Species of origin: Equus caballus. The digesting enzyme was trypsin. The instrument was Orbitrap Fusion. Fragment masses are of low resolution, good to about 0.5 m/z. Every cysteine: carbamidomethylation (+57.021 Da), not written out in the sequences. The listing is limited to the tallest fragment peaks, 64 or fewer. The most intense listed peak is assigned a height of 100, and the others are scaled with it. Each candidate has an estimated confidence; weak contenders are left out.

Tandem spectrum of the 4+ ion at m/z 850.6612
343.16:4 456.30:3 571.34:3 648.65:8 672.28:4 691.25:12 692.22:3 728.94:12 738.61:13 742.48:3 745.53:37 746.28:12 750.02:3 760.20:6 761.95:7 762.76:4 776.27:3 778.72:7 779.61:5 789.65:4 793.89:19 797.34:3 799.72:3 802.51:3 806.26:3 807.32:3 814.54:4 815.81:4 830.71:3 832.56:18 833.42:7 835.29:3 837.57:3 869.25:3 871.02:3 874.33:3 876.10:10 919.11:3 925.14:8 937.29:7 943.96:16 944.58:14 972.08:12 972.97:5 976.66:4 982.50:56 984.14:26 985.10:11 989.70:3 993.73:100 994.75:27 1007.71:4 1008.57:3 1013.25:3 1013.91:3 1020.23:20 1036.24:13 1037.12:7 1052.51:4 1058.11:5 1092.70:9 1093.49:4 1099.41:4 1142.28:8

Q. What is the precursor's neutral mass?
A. 3398.616 Da, obtained as 4 × (m/z − 1.00728).

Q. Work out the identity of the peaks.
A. 343.16 -> b3; 456.30 -> b4; 571.34 -> b5; 691.25 -> y20 3+; 728.94 -> y21 3+; 876.10 -> y25 3+; 943.96 -> y27 3+; 972.08 -> y18 2+; 982.50 -> y28 3+; 1007.71 -> y19 2+; 1020.23 -> y29 3+; 1036.24 -> y20 2+; 1092.70 -> y21 2+; 1142.28 -> y22 2+

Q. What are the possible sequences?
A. DLNLDGFNDIVIGAPLEDDHGGAVYIYHGSGR [near certain]

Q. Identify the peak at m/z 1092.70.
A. The peak at m/z 1092.70 comes from y21 2+, that is, the last 21 residues (IGAPLEDDHGGAVYIYHGSGR), charge 2+.